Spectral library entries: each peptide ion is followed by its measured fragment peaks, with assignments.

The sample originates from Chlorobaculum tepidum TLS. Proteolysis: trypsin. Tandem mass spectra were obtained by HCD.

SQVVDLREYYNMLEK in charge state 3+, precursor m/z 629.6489
181.061	31	?
199.071	15	b2-NH3
201.124	6	?
216.098	100	b2
217.134	6	?
228.135	6	QV internal
233.129	8	?
240.134	13	?
254.150	6	?
258.145	26	y2-H2O
261.124	9	?
270.145	6	?
272.175	7	?
276.156	21	y2
315.167	12	b3
317.219	7	?
385.219	8	?
389.240	18	y3
403.198	21	?
429.163	14	?
482.304	6	?
488.287	7	?
516.283	20	?
520.280	8	y4
576.789	8	?
611.316	10	?
647.350	12	?
679.844	77	y10^2
682.296	6	?
710.386	18	?
718.385	18	?
737.357	25	y11^2
786.892	41	y12^2
797.386	7	y6
831.469	8	?
836.426	94	y13^2
839.406	11	?
857.454	12	?
884.485	9	?
891.944	17	y14-NH3^2
902.506	11	?
918.453	8	?
942.451	7	?
954.436	9	?
959.500	7	?
970.449	9	?
986.500	11	?
1002.374	6	?
1031.548	7	?
1038.529	9	?
1053.502	18	?
1055.536	7	?
1057.532	16	?
1083.533	9	?
1088.565	7	?
1152.573	22	?
1184.560	8	?
1212.576	12	?
1255.608	7	?
1283.614	17	?
1297.634	8	?
1368.700	12	?
1396.694	16	?
1525.742	15	?
Confidence: high

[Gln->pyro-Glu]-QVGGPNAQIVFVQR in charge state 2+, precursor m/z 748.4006
197.128	17	?
211.108	11	b2
212.103	56	GGP internal
217.133	25	?
225.106	9	?
228.135	9	?
232.140	50	?
245.128	36	?
254.113	15	?
268.129	13	b3
269.125	21	GPN internal
274.187	12	?
281.125	18	?
283.140	16	PNA internal
303.178	30	y2
309.119	10	?
325.151	12	b4
326.146	16	GGPN internal
374.171	15	?
394.173	17	?
396.152	9	?
397.183	14	?
402.246	29	y3
408.193	13	?
473.240	17	?
474.304	17	?
489.242	23	?
491.226	14	?
536.248	37	b6
547.253	9	?
549.315	75	y4
588.311	34	?
607.284	74	b7
618.823	24	?
648.383	84	y5
660.403	28	?
661.408	30	?
701.395	41	?
761.467	57	y6
771.444	12	?
772.440	14	?
789.447	36	?
790.449	48	?
829.453	30	?
848.426	11	b9
872.503	9	y7-NH3
889.526	66	y7
902.530	17	?
903.533	31	?
960.563	62	y8
992.516	49	?
1000.553	12	?
1017.579	18	?
1074.603	24	y9
1097.612	14	?
1115.634	9	?
1139.587	31	?
1171.659	13	y10
1236.638	100	?
1281.666	11	?
1297.676	11	?
1298.680	61	?
1367.676	12	?
1397.747	22	?
Confidence: fairly high

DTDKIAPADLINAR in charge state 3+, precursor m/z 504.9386
183.112	3	?
186.087	6	NA internal
189.087	13	a2
199.180	10	LI-CO internal
201.123	10	DL-CO internal
207.113	4	?
217.081	9	b2
226.118	5	?
227.175	4	LI internal
228.134	5	IN internal
229.118	5	DL internal
229.129	5	y2-NH3
244.129	11	DK internal
246.156	7	y2
284.124	21	PAD internal
293.686	3	y5^2
313.222	3	KIA internal
326.146	6	?
343.172	17	y3-NH3
355.162	4	APAD internal
360.174	4	?
360.199	86	y3
362.188	4	b7-H2O^2
371.169	4	?
397.207	3	PADL internal
428.249	4	DKIA internal
435.245	7	y8^2
439.230	3	?
442.192	5	b4-H2O
456.253	4	y4-NH3
460.203	10	b4
473.244	4	?
473.283	100	y4
502.272	11	?
513.229	4	?
525.306	4	?
531.241	9	?
537.266	3	?
545.294	4	a5
555.277	16	b5-H2O
557.258	3	?
573.288	21	b5
586.367	49	y5
596.341	3	?
599.304	3	?
615.357	3	?
616.331	7	a6
626.315	8	b6-H2O
628.296	5	?
644.325	71	b6
684.374	2	y6-NH3
701.394	59	y6
711.369	7	?
741.377	3	b7
754.420	4	y7-H2O
772.431	28	y7
812.410	8	b8
869.483	10	y8
909.435	3	b9-H2O
927.441	37	b9
940.520	3	y9
1003.130	3	?
1040.520	7	b10
1437.166	2	?
Confidence: high